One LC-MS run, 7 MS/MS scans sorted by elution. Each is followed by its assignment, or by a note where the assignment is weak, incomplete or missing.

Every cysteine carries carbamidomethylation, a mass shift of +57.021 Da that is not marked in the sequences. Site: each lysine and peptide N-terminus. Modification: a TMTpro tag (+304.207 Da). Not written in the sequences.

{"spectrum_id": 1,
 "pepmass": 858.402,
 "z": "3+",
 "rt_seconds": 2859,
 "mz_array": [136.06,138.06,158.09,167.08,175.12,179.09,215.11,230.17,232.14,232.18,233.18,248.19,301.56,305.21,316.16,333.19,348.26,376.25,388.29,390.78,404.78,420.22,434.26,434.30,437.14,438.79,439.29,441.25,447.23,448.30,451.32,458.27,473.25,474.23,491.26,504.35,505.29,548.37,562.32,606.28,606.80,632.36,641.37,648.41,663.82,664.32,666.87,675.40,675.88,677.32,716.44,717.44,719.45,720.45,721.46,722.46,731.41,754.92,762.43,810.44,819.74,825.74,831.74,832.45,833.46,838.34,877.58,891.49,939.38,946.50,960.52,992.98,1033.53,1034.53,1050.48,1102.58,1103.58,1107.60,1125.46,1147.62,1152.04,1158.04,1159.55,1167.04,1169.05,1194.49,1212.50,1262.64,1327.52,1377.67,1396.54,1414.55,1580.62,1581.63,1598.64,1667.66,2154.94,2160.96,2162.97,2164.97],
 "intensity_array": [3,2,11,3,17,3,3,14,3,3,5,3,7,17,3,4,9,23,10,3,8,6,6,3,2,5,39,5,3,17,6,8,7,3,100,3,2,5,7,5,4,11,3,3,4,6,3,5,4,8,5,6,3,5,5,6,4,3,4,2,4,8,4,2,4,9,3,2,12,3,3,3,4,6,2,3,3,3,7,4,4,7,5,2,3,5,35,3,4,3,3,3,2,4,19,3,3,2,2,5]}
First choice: AKS(+79.97)PSSDSWTCADASTGR via the M+1 peak
Est. probability: 80%
Other possibilities: AKSPS(+79.97)SDSWTCADASTGR via the M+1 peak - 10%; AKSPSS(+79.97)DSWTCADASTGR via the M+1 peak - 5%
Protein: ADP-ribosylation factor GTPase-activating protein 1 (Arfgap1, Q9EPJ9); Taxon: Mus musculus
Peak labels (top candidate):
| m/z | ion |
|---|---|
| 158.09 | y1-NH3 |
| 175.12 | y1 |
| 215.11 | y2-NH3 |
| 232.14 | y2 |
| 305.21 | whole tag |
| 316.16 | y3-NH3 |
| 333.19 | y3 |
| 348.26 | a1 |
| 376.25 | b1 |
| 404.78 | b2^2 |
| 420.22 | y4 |
| 439.29 | b3-H3PO4^2 |
| 473.25 | y5-H2O |
| 474.23 | y5-NH3 |
| 491.26 | y5 |
| 606.28 | y6 |
| 632.36 | b7-H3PO4^2 |
| 675.88 | b8-H3PO4^2 |
| 677.32 | y7 |
| 877.58 | b3-H3PO4 |
| 1194.49 | y11-NH3 |
| 1396.54 | y13-NH3 |
| 1580.62 | y15-NH3 |
| 1581.63 | y15-NH3 13C |

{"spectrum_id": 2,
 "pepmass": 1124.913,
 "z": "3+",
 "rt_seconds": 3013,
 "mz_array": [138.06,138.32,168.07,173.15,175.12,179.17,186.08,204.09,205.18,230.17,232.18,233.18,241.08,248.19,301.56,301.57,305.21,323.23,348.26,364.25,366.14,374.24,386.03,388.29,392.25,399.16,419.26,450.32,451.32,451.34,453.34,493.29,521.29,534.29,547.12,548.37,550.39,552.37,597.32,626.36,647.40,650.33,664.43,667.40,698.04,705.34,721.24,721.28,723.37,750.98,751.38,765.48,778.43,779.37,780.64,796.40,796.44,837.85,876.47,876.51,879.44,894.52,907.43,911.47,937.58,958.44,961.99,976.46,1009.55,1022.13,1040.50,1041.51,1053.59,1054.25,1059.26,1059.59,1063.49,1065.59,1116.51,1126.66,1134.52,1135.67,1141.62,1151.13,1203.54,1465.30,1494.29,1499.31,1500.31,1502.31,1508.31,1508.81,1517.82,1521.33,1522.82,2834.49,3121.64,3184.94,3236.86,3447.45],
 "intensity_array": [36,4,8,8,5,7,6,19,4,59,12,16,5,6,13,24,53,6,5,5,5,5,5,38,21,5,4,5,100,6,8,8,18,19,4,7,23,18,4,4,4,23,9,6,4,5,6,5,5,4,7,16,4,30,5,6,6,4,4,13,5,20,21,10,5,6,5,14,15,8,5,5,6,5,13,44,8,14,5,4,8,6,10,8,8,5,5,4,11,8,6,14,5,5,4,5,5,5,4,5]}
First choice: SEEEQS(+79.97)SAS(+79.97)VKKDETNVK via the M+1 peak
Est. probability: 70%
Other possibilities: SEEEQSS(+79.97)AS(+79.97)VKKDETNVK via the M+1 peak - 30%
Protein: Heterogeneous nuclear ribonucleoproteins C1/C2 (Hnrnpc, Q9Z204); Taxon: Mus musculus
Peak labels (top candidate):
| m/z | ion |
|---|---|
| 305.21 | whole tag |
| 364.25 | a1 |
| 374.24 | y4-H2O^2 |
| 392.25 | b1 |
| 451.32 | y1 |
| 493.29 | a2 |
| 521.29 | b2 |
| 550.39 | y2 |
| 647.40 | y3-NH3 |
| 650.33 | b3 |
| 664.43 | y3 |
| 751.38 | a4 |
| 765.48 | y4 |
| 778.43 | int(KDET) |
| 779.37 | b4 |
| 876.51 | y5-H2O |
| 879.44 | a5 |
| 894.52 | y5 |
| 907.43 | b5 |
| 937.58 | y8^2 |
| 976.46 | b6-H3PO4 |
| 1009.55 | y6 |
| 1063.49 | b7-H3PO4 |
| 1134.52 | b8-H3PO4 |

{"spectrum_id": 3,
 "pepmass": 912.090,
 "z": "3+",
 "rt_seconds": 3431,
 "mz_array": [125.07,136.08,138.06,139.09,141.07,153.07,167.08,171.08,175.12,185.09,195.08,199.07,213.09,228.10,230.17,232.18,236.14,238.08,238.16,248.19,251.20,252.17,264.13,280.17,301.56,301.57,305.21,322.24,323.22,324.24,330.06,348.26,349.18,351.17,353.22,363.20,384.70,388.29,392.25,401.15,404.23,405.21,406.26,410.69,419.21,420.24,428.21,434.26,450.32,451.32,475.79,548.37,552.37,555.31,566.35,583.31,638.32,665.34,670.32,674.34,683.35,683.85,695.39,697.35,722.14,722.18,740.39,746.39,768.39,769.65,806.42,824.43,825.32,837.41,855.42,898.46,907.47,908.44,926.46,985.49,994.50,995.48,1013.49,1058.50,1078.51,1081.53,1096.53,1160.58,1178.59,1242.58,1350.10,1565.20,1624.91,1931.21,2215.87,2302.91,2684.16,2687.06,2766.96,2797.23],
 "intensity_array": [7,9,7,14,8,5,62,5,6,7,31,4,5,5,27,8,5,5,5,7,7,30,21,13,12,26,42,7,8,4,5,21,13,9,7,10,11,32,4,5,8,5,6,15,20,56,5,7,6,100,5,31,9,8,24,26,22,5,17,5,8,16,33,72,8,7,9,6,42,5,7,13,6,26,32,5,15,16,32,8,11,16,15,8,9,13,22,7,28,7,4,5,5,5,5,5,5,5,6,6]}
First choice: DYNASASTIS(+79.97)PPSSM(+15.99)EEDK via the M+1 peak
Est. probability: 80%
Other possibilities: DYNASAST(+79.97)ISPPSSM(+15.99)EEDK via the M+1 peak - 15%
Protein: Microtubule-associated protein 1B (Map1b, P14873); Taxon: Mus musculus
Peak labels (top candidate):
| m/z | ion |
|---|---|
| 136.08 | Y immonium |
| 167.08 | int(PS-H2O) |
| 185.09 | int(PS) |
| 305.21 | whole tag |
| 392.25 | a1 |
| 420.24 | b1 |
| 451.32 | y1 |
| 555.31 | a2 |
| 566.35 | y2 |
| 583.31 | b2 |
| 638.32 | y9-CH4SO^2 |
| 670.32 | y9^2 |
| 695.39 | y3 |
| 697.35 | b3 |
| 740.39 | a4 |
| 768.39 | b4 |
| 806.42 | y4-H2O |
| 824.43 | y4 |
| 837.41 | b5-H2O |
| 855.42 | b5 |
| 898.46 | a6 |
| 907.47 | y5-CH4SO |
| 908.44 | b6-H2O |
| 926.46 | b6 |
| 985.49 | a7 |
| 994.50 | y6-CH4SO |
| 995.48 | b7-H2O |
| 1013.49 | b7 |
| 1058.50 | y6 |
| 1081.53 | y7-CH4SO |
| 1096.53 | b8-H2O |
| 1178.59 | y8-CH4SO |
| 1242.58 | y8 |

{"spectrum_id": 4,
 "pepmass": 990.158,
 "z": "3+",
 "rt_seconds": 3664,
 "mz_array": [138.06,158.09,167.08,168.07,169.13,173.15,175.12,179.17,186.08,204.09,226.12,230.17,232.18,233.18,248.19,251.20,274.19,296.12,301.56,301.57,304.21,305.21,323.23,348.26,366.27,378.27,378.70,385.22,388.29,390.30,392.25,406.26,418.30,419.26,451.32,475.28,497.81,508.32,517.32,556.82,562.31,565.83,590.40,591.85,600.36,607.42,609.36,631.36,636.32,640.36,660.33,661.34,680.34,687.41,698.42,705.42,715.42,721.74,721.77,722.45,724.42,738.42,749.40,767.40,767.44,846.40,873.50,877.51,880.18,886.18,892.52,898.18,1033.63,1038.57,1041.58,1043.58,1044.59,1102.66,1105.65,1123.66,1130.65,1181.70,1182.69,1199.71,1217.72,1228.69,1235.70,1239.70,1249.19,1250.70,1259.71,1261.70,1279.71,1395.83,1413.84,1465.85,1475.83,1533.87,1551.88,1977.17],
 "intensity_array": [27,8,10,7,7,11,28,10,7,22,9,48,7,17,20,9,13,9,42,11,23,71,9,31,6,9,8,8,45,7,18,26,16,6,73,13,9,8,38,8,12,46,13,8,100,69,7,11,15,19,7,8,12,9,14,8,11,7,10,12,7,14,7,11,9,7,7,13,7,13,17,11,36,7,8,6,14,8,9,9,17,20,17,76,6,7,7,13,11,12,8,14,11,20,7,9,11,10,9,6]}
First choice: TS(+79.97)SKESS(+79.97)PVPS(+79.97)PTLDRK
Est. probability: 60%
Other possibilities: TSS(+79.97)KESS(+79.97)PVPS(+79.97)PTLDRK - 25%; TS(+79.97)SKES(+79.97)SPVPS(+79.97)PTLDRK - 10%
Protein: Spectrin beta chain, non-erythrocytic 1 (Sptbn1, Q62261); Taxon: Mus musculus
Peak labels (top candidate):
| m/z | ion |
|---|---|
| 304.21 | y2^2 |
| 305.21 | whole tag |
| 378.27 | a1 |
| 385.22 | int(LDR) |
| 406.26 | b1 |
| 451.32 | y1 |
| 475.28 | b2-H3PO4 |
| 497.81 | b4-H3PO4^2 |
| 508.32 | y6-H2O^2 |
| 517.32 | y6^2 |
| 562.31 | b3-H3PO4 |
| 590.40 | y2-NH3 |
| 600.36 | y8-H3PO4^2 |
| 607.42 | y2 |
| 698.42 | y10-H3PO4^2 |
| 705.42 | y3-NH3 |
| 722.45 | y3 |
| 1033.63 | y6 |
| 1102.66 | y7-H3PO4 |
| 1123.66 | b5-H3PO4 |
| 1199.71 | y8-H3PO4 |
| 1395.83 | y10-H3PO4 |

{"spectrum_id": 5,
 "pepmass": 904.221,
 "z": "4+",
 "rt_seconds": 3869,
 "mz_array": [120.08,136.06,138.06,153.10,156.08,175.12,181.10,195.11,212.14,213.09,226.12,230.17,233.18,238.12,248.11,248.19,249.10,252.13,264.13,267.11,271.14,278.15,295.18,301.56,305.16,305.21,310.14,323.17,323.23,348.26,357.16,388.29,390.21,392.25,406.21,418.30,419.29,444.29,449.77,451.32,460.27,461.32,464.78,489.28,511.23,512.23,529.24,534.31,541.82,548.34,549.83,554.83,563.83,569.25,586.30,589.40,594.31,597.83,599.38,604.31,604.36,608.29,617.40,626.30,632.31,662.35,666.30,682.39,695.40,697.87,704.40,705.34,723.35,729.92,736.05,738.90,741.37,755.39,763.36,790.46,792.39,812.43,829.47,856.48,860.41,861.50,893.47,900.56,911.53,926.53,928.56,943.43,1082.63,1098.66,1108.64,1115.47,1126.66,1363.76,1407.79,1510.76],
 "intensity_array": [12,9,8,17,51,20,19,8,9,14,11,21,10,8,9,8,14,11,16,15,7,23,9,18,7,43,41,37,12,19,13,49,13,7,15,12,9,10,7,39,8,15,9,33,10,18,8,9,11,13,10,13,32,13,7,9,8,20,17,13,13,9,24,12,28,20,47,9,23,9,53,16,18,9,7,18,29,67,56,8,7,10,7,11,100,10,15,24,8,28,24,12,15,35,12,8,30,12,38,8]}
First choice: RPTTPAPTPTT(+79.97)PPQPPDPSKPPPGPMQH via the M+1 peak
Est. probability: 75%
Other possibilities: RPTTPAPTPT(+79.97)TPPQPPDPSKPPPGPMQH via the M+1 peak - 10%
Protein: E3 ubiquitin-protein ligase PPP1R11 (Ppp1r11, A5A4Y9); Taxon: Mus musculus
Peak labels (top candidate):
| m/z | ion |
|---|---|
| 156.08 | y1 |
| 252.13 | int(PPG) |
| 267.11 | y2-NH3 |
| 305.21 | whole tag |
| 310.14 | int(PPD) |
| 323.17 | int(PPQ) |
| 357.16 | int(PMQ) |
| 461.32 | b1 |
| 464.78 | b6^2 |
| 511.23 | int(PGPMQ) |
| 512.23 | y4 |
| 554.83 | b8-H2O^2 |
| 563.83 | b8^2 |
| 569.25 | y5 |
| 599.38 | int(PSK-H2O) |
| 608.29 | int(PPGPMQ) |
| 617.40 | int(PSK) |
| 632.31 | int(PPQPPD) |
| 666.30 | y6 |
| 704.40 | b11-H3PO4^2 |
| 738.90 | y11^2 |
| 763.36 | y7 |
| 829.47 | int(PDPSK) |
| 860.41 | y8 |
| 893.47 | y14^2 |
| 900.56 | a6 |
| 911.53 | b6-NH3 |
| 926.53 | int(PPDPSK) |
| 928.56 | b6 |
| 1098.66 | a8 |
| 1108.64 | b8-H2O |
| 1126.66 | b8 |
| 1407.79 | b11-H3PO4 |

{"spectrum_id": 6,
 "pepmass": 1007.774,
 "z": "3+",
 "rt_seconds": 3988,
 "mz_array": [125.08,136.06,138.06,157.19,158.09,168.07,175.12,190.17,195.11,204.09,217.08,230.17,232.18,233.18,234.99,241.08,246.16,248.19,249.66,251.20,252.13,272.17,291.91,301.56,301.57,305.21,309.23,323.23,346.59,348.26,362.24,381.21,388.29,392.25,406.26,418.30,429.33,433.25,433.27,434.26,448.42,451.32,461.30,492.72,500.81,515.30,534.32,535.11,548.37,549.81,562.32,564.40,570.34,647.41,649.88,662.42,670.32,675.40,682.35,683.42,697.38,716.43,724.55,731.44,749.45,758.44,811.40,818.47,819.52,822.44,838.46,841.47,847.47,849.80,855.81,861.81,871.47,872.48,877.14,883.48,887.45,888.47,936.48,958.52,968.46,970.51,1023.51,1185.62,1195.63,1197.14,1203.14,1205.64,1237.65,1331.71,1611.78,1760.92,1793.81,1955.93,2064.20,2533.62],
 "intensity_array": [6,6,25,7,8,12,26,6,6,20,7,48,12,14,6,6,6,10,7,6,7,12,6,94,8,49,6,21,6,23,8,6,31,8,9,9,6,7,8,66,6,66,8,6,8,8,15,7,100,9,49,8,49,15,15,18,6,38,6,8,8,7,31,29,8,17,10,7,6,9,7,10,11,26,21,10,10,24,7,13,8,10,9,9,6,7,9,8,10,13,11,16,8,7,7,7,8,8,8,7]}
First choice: EQLM(+15.99)NSS(+79.97)LGS(+79.97)GTAS(+79.97)LRS(+79.97)NPK
Est. probability: 30%
Other possibilities: EQLM(+15.99)NSS(+79.97)LGS(+79.97)GT(+79.97)ASLRS(+79.97)NPK - 25%; EQLM(+15.99)NSS(+79.97)LGSGT(+79.97)AS(+79.97)LRS(+79.97)NPK - 20%; EQLM(+15.99)NSSLGS(+79.97)GT(+79.97)AS(+79.97)LRS(+79.97)NPK - 5%
Peak labels (top candidate):
| m/z | ion |
|---|---|
| 305.21 | whole tag |
| 406.26 | a1 |
| 434.26 | b1 |
| 451.32 | y1 |
| 500.81 | y6-H3PO4^2 |
| 534.32 | a2 |
| 548.37 | y2 |
| 549.81 | y6^2 |
| 562.32 | b2 |
| 647.41 | a3 |
| 662.42 | y3 |
| 675.40 | b3 |
| 731.44 | y4-H3PO4 |
| 758.44 | b4-CH4SO |
| 811.40 | y4-H2O |
| 822.44 | b4 |
| 872.48 | b5-CH4SO |
| 936.48 | b5 |
| 1023.51 | b6 |

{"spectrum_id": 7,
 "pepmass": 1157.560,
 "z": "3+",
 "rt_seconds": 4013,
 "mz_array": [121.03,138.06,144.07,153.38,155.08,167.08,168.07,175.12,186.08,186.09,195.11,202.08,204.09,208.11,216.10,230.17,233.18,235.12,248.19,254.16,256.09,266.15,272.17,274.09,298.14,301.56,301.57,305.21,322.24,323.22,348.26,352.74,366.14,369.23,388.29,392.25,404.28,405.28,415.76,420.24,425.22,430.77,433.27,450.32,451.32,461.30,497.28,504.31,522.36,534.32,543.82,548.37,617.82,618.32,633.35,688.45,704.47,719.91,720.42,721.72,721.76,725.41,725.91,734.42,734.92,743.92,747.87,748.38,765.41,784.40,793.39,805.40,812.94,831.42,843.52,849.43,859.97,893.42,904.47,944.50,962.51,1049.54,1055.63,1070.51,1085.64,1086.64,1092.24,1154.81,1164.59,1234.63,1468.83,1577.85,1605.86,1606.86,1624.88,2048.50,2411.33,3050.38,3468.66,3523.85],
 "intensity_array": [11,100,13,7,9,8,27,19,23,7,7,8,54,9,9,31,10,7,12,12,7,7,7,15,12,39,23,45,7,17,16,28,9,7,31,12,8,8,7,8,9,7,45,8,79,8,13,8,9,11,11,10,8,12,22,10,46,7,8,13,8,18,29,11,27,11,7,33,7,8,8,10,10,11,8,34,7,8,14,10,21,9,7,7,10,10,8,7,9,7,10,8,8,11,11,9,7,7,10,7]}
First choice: QAEDTISNASSQLSS(+79.97)PPTSPQSS(+79.97)PRK via the M+2 peak
Est. probability: 45%
Other possibilities: QAEDTISNASS(+79.97)QLSSPPTSPQSS(+79.97)PRK via the M+2 peak - 15%; QAEDTISNASSQLS(+79.97)SPPTSPQSS(+79.97)PRK via the M+2 peak - 15%; QAEDTISNAS(+79.97)SQLSSPPTSPQSS(+79.97)PRK via the M+2 peak - 10%
Protein: Rap guanine nucleotide exchange factor 2 (Rapgef2, Q8CHG7); Taxon: Mus musculus
Peak labels (top candidate):
| m/z | ion |
|---|---|
| 305.21 | whole tag |
| 352.74 | y3^2 |
| 405.28 | a1 |
| 430.77 | y5-H3PO4^2 |
| 433.27 | b1 |
| 451.32 | y1 |
| 504.31 | b2 |
| 633.35 | b3 |
| 704.47 | y3 |
| 734.42 | y11-H3PO4^2 |
| 734.92 | y11-H3PO4^2 13C |
| 748.38 | b4 |
| 831.42 | b5-H2O |
| 849.43 | b5 |
| 944.50 | b6-H2O |
| 962.51 | b6 |
| 1049.54 | b7 |
| 1085.64 | y7-H3PO4 |
| 1086.64 | y7-H3PO4 13C |
| 1234.63 | b9 |
| 3468.66 | parent |

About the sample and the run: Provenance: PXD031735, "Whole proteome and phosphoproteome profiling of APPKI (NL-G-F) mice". Origin (species): Mus musculus. Brains lysed, digested, labeled with 16 TMT tags and pooled; basic pH RP fractionation, 95% phosphopeptide enrichment and 5% whole proteome; nano-LC 2.5 h (proteome) or 4 h (phospho) gradient on Q Exactive HF. Enzyme used for proteolysis: trypsin. The mass spectrometer used was Q Exactive HF, with HCD as the fragmentation method.